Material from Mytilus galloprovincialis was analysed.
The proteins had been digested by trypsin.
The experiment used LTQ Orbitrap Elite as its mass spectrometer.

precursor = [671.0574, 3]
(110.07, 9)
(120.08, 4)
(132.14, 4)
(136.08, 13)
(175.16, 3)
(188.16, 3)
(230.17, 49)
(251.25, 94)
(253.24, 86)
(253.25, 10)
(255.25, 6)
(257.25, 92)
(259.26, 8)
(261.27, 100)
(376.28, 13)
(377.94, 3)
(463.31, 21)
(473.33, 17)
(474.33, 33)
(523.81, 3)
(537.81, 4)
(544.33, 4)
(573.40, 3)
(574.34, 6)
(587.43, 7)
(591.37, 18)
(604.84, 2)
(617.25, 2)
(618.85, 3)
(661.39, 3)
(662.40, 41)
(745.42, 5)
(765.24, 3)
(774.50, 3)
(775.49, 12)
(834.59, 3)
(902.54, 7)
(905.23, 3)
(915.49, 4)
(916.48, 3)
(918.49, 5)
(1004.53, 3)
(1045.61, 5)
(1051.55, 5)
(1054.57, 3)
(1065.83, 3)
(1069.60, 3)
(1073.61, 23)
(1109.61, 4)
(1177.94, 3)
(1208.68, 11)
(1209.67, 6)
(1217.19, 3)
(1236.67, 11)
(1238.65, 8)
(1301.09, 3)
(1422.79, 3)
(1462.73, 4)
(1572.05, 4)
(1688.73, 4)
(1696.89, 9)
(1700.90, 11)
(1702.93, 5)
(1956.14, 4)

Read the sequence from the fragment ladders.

A neutral mass of 2010.150 Da follows from the precursor at m/z 671.0574 with charge 3+.

Stepping through the y ions from the C-terminus, beginning from water plus a proton (19.018):
y1 376.28: +357.26 = K(+229.16)
y2 463.31: +87.03 = S
y3 591.37: +128.06 = Q
y4 662.40: +71.03 = A
y5 775.49: +113.09 = L/I
y(n) 1109.61: +334.12 = a stretch that the mass alone does not identify
y(n) 1238.65: +129.04 = E
Subtract the last y ion from the whole peptide (MH+): 772.51 = perhaps K(+229.16) + W, after taking off the terminal +229.16 (order unknown)

b series (read from the N-terminus; start 1.007, a proton):
b1 587.43: +586.42 = K(+229.16) with the terminal +229.16
b3 902.54: +315.11 = perhaps E + W (order unknown)
b5 1073.61: +171.07 = perhaps G + N (order unknown)
b6 1236.67: +163.06 = Y

Across the two ladders, b 587.43 to the complement of y 1238.65: 186.08 = W

What the steps support is (tmt)-K(tmt)WE<171.07>YLAQSK(tmt); they leave the rest open. Each L may be isoleucine.

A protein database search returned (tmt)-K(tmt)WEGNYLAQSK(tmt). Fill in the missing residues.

Gap 171.07 -> GN (171.064)
The whole peptide comes to 2010.151 Da, against 2010.150 measured.

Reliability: 99%
Annotation:
ion	m/z
immonium Y	136.08
cleaved tag	230.17
y1	376.28
y2	463.31
y3-NH3	574.34
b1	587.43
y3	591.37
b6^2	618.85
y4	662.40
y5	775.49
b3	902.54
a5	1045.61
b5	1073.61
y8	1109.61
a6	1208.68
b6	1236.67
y9	1238.65